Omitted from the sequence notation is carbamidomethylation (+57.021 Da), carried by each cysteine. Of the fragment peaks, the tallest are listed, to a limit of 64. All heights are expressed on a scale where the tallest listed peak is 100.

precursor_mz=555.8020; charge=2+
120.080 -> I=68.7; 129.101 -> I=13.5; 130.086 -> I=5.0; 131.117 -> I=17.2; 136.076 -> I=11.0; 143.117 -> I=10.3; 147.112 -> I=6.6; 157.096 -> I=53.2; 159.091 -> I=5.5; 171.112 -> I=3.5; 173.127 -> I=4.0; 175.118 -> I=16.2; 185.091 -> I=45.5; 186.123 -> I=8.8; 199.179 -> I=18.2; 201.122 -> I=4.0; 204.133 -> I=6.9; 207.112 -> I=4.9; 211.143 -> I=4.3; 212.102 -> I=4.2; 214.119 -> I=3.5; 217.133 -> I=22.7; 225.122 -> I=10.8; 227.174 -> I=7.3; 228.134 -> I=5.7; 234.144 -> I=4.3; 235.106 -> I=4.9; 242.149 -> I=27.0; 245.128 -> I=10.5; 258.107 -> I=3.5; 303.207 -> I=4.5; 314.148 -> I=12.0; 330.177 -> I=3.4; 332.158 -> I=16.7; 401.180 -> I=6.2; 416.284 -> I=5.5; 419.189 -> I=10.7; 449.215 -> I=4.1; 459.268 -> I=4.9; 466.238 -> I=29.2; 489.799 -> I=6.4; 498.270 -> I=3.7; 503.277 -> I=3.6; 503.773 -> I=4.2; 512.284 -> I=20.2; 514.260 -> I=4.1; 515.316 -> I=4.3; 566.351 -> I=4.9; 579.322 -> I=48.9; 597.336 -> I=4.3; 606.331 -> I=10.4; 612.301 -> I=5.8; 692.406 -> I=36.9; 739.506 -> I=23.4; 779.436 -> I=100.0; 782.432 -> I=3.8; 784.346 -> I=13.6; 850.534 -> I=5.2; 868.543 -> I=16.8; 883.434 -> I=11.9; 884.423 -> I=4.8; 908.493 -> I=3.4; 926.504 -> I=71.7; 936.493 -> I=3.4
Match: SPFSLLYQR
Confidence in the match: confident, 99%
Elemental formula: C52H79N13O14 | Precursor error: +2.3 ppm | Bonds covered: 7 of 8 | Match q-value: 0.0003 | Species: Caenorhabditis elegans | Residues whose order the peaks leave open: Y7-Q8
Annotated peaks:
120.080,immonium F
136.076,immonium Y
157.096,a2
173.127,internal SL-28
175.118,y1
185.091,b2
199.179,internal LL-28
201.122,internal SL
207.112,internal FS-28
217.133,internal PF-28
227.174,internal LL
235.106,internal FS
245.128,internal PF
314.148,b3-18
332.158,b3
401.180,b4-18
419.189,b4
449.215,y3-17
466.238,y3
503.277,y8-18^2
503.773,y8-17^2
512.284,y8^2
514.260,b5-18
579.322,y4
692.406,y5
779.436,y6
908.493,y7-18
926.504,y7

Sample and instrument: In terms of species, the sample is from Caenorhabditis elegans. Experimental condition: material: embryos; treatment: heat stress (26 °C); extract: GFP-Trap immunoprecipitation. Digested with trypsin. Run on Orbitrap Exploris 480, fragmented with HCD.